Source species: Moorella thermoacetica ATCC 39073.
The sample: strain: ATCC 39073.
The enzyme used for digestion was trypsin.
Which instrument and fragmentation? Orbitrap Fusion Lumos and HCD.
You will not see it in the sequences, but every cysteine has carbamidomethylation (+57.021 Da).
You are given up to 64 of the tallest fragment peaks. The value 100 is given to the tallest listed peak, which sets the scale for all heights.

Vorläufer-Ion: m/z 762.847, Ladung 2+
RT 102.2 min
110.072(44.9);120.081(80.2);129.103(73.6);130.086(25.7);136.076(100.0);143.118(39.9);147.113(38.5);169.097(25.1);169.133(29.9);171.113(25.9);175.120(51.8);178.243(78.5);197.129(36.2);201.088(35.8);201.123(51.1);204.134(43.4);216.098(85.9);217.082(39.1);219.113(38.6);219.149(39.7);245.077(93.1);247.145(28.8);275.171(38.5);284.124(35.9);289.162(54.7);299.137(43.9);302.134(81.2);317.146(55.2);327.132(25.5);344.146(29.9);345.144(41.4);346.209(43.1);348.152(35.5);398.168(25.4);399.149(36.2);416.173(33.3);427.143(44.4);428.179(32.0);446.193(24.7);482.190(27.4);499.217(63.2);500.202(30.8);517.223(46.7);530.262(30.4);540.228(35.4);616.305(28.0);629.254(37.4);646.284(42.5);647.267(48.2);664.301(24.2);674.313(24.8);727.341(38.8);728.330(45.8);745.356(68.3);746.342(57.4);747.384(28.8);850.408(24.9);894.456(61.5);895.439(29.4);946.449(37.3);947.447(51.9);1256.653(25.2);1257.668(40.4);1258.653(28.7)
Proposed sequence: [Acetyl]-AEDCIFCQIAAGK (very likely, 90%)
Modifications: acetylation on the N-terminus; Molecular formula: C64H101N17O22S2; Calculated mass: 1523.6749 Da; Explained intensity: 16%; Observed mass: 1523.679 Da; Residues whose order the peaks leave open: A1-I5, C7-I9
Peak assignments:
110.072(44.9) = ?;120.081(80.2) = imm(F);129.103(73.6) = y1-H2O;130.086(25.7) = y1-NH3;136.076(100.0) = ?;143.118(39.9) = ?;147.113(38.5) = y1;169.097(25.1) = ?;169.133(29.9) = ?;171.113(25.9) = ?;175.120(51.8) = ?;178.243(78.5) = ?;197.129(36.2) = ?;201.088(35.8) = ?;201.123(51.1) = ?;204.134(43.4) = y2;216.098(85.9) = ?;217.082(39.1) = ?;219.113(38.6) = ?;219.149(39.7) = ?;245.077(93.1) = ?;247.145(28.8) = ?;275.171(38.5) = y3;284.124(35.9) = ?;289.162(54.7) = ?;299.137(43.9) = ?;302.134(81.2) = ?;317.146(55.2) = ?;327.132(25.5) = ?;344.146(29.9) = ?;345.144(41.4) = ?;346.209(43.1) = y4;348.152(35.5) = ?;398.168(25.4) = ?;399.149(36.2) = ?;416.173(33.3) = ?;427.143(44.4) = ?;428.179(32.0) = ?;446.193(24.7) = ?;482.190(27.4) = ?;499.217(63.2) = ?;500.202(30.8) = ?;517.223(46.7) = ?;530.262(30.4) = ?;540.228(35.4) = ?;616.305(28.0) = ?;629.254(37.4) = ?;646.284(42.5) = ?;647.267(48.2) = ?;664.301(24.2) = ?;674.313(24.8) = ?;727.341(38.8) = ?;728.330(45.8) = ?;745.356(68.3) = ?;746.342(57.4) = ?;747.384(28.8) = y7;850.408(24.9) = ?;894.456(61.5) = y8;895.439(29.4) = ?;946.449(37.3) = ?;947.447(51.9) = ?;1256.653(25.2) = ?;1257.668(40.4) = ?;1258.653(28.7) = ?